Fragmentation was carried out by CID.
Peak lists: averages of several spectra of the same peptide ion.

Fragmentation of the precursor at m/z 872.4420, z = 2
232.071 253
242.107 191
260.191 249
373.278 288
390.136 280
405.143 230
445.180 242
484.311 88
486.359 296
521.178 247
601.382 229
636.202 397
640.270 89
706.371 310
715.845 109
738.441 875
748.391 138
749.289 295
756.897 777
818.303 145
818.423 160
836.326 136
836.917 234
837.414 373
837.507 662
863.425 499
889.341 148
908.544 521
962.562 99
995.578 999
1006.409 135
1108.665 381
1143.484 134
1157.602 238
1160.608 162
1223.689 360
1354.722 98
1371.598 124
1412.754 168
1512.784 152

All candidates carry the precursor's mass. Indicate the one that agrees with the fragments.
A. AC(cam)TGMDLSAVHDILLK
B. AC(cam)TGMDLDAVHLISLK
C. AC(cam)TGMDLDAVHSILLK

A, sequence AC(cam)TGMDLSAVHDILLK.

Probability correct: 0.99
What each peak is:
y2: 260.191
y3: 373.278
y4: 486.359
y5: 601.382
y6: 738.441
y7: 837.507
y8: 908.544
y9: 995.578
y10: 1108.665
y11: 1223.689
y12: 1354.722
y13²⁺: 706.371
y14: 1512.784
y14²⁺: 756.897
y15²⁺: 836.917
b2: 232.071
b4: 390.136
b5: 521.178
b6: 636.202
b7: 749.289
b8: 836.326
b10: 1006.409
b11: 1143.484
b13: 1371.598
y14-NH3²⁺: 748.391
b8-H2O: 818.303
b9-H2O: 889.341
precursor-H2O²⁺: 863.425
internal TGMD: 405.143
y15²⁺+i: 837.414